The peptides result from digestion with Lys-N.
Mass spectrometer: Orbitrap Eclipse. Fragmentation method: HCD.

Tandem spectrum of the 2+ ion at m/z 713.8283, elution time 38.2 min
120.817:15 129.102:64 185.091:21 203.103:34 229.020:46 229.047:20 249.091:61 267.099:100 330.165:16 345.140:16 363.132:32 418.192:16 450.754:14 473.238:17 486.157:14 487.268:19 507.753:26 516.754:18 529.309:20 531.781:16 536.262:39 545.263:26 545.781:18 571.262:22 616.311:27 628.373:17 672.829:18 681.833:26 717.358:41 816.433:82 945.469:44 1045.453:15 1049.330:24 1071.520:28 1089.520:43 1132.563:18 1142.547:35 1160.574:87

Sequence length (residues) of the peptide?
Its length is 13 residues.

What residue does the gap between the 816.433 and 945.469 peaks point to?
Here the gap is 129.036, a match for glutamate (E) with its residue mass of 129.043.

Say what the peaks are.
203.103 (y2-CH4SO); 249.091 (y2-H2O); 267.099 (y2); 330.165 (int(VET)); 345.140 (int(ESGA)); 363.132 (int(SGAM[Oxidation])); 418.192 (y5-CH4SO); 473.238 (b8^2); 487.268 (b4); 507.753 (b9-H2O^2); 516.754 (b9^2); 536.262 (b10-H2O^2); 545.263 (b10^2); 616.311 (b5); 681.833 (p-CH4SO^2); 717.358 (b6); 816.433 (b7); 945.469 (b8); 1071.520 (b10-H2O); 1089.520 (b10); 1142.547 (b11-H2O)

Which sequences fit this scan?
KVC[Carbamidomethyl]VETVESGAM[Oxidation]T 0.99

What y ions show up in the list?
y2.

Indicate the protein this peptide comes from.
Isocitrate dehydrogenase [NADP], mitochondrial (IDH2, P48735), residues 400 to 412.

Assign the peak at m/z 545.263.
Ion: b10^2. m/z: 545.263. Corresponds to the first 10 residues (KVCVETVESG), charge 2+.